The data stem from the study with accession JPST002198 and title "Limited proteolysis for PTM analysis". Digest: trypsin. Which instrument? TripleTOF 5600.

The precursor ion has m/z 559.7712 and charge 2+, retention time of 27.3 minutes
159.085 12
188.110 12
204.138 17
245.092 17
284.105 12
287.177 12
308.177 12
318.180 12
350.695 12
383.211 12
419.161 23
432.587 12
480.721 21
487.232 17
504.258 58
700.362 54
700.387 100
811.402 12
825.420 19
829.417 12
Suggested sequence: SAMEPVWNGK
Reliability: near certain, 99%
Next best: n/a
Modifications: none; Intensity explained: 60%; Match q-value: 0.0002; Protein: Dihydrolipoyllysine-residue acetyltransferase component of pyruvate dehydrogenase complex (aceF, P06959); Observed mass: 1117.528 Da
Assignments:
204.138 → y(2)
318.180 → y(3)
350.695 → y(6)++
383.211 → internal PVW
419.161 → b(4)
487.232 → y(4)-NH3
504.258 → y(4)
700.387 → y(6)
811.402 → y(7)-H2O
829.417 → y(7)